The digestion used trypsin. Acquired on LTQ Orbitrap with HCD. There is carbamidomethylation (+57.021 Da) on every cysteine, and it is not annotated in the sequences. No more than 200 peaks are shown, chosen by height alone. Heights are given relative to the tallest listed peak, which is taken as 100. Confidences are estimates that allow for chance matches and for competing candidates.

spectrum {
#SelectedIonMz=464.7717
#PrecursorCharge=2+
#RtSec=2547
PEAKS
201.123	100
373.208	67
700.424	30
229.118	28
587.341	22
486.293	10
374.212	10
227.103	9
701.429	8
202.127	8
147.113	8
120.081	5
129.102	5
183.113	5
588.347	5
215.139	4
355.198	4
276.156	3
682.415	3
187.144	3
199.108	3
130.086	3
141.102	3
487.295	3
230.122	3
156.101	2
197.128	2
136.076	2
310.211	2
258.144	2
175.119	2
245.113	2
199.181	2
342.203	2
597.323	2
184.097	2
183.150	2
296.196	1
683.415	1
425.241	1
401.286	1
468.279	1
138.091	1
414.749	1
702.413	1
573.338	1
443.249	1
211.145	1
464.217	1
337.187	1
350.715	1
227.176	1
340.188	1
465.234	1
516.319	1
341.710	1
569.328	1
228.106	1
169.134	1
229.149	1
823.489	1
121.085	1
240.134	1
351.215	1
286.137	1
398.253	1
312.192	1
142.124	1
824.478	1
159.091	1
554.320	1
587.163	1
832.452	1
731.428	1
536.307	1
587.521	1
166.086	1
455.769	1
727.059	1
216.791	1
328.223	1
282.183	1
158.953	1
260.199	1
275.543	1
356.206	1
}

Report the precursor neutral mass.
Neutral mass = 2 × (m/z − 1.00728) = 927.529 Da.

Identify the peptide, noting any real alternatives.
DLLTLPEK
Estimated confidence: very high

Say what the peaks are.
201.123 -> a2, 373.208 -> y3, 700.424 -> y6, 229.118 -> b2, 587.341 -> y5, 486.293 -> y4, 374.212 -> y3 isotope, 227.103 -> int PE, 701.429 -> y6 isotope, 202.127 -> a2 isotope, 147.113 -> y1, 129.102 -> y1-H2O, 588.347 -> y5 isotope, 215.139 -> int LT, 355.198 -> y3-H2O, 276.156 -> y2, 682.415 -> y6-H2O, 187.144 -> int LT-CO, 199.108 -> int PE-CO, 130.086 -> y1-NH3, 487.295 -> y4 isotope, 230.122 -> b2 isotope, 197.128 -> int LT-H2O, 310.211 -> int LLT-H2O, 258.144 -> y2-H2O, 199.181 -> int LL-CO, 342.203 -> b3, 183.150 -> int LP-CO, 683.415 -> y6-H2O isotope, 425.241 -> b4-H2O, 468.279 -> y4-H2O, 443.249 -> b4, 211.145 -> int LP, 350.715 -> y6++, 227.176 -> int LL, 340.188 -> int LPE, 341.710 -> y6-H2O++, 569.328 -> y5-H2O, 228.106 -> int PE isotope, 351.215 -> y6++ isotope, 398.253 -> y7-H2O++, 312.192 -> int TLP, 455.769 -> precursor-H2O++, 328.223 -> int LLT